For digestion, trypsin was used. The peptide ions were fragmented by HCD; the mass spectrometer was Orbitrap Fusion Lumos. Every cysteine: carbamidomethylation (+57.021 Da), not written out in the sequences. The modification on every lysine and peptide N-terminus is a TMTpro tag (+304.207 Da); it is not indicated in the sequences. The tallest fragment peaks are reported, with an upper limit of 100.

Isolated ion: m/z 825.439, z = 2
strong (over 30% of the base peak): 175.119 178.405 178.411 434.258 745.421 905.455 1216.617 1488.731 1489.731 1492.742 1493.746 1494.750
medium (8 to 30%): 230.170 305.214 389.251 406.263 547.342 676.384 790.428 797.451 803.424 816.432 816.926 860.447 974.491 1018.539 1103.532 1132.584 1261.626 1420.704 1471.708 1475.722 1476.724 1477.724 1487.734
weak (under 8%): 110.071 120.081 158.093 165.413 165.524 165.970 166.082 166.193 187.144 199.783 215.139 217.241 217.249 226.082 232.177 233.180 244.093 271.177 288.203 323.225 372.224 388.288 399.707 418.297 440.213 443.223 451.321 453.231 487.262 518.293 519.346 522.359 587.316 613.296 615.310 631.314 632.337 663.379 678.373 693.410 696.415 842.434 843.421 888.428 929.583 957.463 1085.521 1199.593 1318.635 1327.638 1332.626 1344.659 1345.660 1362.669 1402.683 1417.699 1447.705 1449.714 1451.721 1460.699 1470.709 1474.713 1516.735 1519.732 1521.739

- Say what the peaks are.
  175.12 = y1 +R, 288.20 = y2 +L, 389.25 = y3 +T, 518.29 = y4 +E, 632.34 = y5 +N, 745.42 = y6 +L, 860.45 = y7 +D, 974.49 = y8 +N, 1103.53 = y9 +E, 1216.62 = y10 +L, 434.26 = b1 +E, 547.34 = b2 +L, 676.38 = b3 +E, 790.43 = b4 +N, 905.46 = b5 +D, 1018.54 = b6 +L, 1132.58 = b7 +N, 1261.63 = b8 +E, 1362.67 = b9 +T, 158.09 = y1-NH3, 271.18 = y2-NH3, 372.22 = y3-NH3, 615.31 = y5-NH3, 842.43 = y7-H2O, 843.42 = y7-NH3, 957.46 = y8-NH3, 1085.52 = y9-H2O, 1199.59 = y10-NH3, 888.43 = b5-NH3, 1344.66 = b9-H2O, 406.26 = a1, 519.35 = a2, 816.43 = prec-H2O 2+, 816.93 = prec-NH3 2+, 187.14 = int(TL-CO), 215.14 = int(TL), 226.08 = int(EN-H2O), 244.09 = int(EN), 305.21 = whole tag, 1345.66 = b9-H2O iso1

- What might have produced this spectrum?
  ELENDLNETLR, probability 99%

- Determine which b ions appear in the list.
  b1, b2, b3, b4, b5, b6, b7, b8 and b9.

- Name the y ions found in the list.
  y1, y2, y3, y4, y5, y6, y7, y8, y9 and y10.